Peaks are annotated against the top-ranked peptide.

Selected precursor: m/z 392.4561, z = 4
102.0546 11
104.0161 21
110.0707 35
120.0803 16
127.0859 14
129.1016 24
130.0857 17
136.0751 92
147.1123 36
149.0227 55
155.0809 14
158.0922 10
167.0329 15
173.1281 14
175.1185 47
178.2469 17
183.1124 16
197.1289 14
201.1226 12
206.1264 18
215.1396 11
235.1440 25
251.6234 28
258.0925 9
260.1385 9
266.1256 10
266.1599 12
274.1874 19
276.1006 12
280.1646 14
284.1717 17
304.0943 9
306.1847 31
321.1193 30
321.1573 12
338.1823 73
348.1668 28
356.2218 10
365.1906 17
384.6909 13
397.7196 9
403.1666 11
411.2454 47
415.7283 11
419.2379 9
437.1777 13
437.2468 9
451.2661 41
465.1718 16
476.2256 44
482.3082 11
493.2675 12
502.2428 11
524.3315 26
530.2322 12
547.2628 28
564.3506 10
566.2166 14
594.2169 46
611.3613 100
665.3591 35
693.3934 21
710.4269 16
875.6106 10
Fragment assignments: 102.0546 a1, 110.0707 Imm-H, 136.0751 Imm-Y, 158.0922 y1-17, 175.1185 y1, 201.1226 a2, 206.1264 y3^2, 266.1256 internal HQ, 274.1874 y2, 306.1847 y5^2, 338.1823 a3, 348.1668 b3-18, 365.1906 internal VHQ, 411.2454 y3, 437.2468 y7^2, 476.2256 b4-18, 524.3315 y4, 547.2628 b5-18, 611.3613 y5, 710.4269 y6
Interpretation: EVHQAEYVSLHVR
Assignment confidence: high, 99%
Backbone bonds with an ion: 7 of 12
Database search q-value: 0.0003

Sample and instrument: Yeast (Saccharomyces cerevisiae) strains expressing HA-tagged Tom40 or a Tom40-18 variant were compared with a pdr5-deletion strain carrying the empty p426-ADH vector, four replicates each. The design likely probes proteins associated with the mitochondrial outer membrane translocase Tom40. Sample conditions: organism: Saccharomyces cerevisiae. The digesting enzyme was trypsin. Peptides were fragmented with HCD.